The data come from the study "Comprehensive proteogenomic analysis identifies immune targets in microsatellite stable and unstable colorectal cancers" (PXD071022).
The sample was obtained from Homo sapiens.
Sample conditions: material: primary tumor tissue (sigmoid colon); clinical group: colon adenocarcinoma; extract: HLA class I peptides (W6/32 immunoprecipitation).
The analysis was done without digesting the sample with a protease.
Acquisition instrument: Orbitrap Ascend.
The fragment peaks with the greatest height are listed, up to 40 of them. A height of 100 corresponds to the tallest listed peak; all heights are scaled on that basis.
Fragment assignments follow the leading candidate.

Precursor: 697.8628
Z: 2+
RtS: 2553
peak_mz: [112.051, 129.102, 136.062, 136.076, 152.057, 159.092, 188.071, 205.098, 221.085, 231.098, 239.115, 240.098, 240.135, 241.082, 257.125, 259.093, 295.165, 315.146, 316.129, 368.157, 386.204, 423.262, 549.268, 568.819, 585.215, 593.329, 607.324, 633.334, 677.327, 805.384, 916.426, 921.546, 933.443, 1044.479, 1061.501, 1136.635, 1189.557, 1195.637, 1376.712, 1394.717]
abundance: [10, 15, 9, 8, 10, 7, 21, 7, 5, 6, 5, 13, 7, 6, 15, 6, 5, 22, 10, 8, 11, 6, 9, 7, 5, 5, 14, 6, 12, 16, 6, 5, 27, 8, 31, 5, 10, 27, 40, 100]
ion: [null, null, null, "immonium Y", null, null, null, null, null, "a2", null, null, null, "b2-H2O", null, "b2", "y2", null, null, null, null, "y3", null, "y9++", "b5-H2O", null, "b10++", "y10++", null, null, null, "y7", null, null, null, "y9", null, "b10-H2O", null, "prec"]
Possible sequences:
* EESQEIQKKLY: near certain, 99%
Molecular formula: C61H99N15O22 | Calculated monoisotopic mass: 1393.7089 Da | Precursor error: +1.5 ppm | Share of listed intensity explained: 38% | Order not shown by the fragments: S3-Q4, E5-K8
Likely interfering peptide: KEQYQQQQQW (2+), giving y1 205.098, b3 386.204, b4 549.268, b5 677.327, b6 805.384, b7 933.443, b8 1061.501, b9 1189.557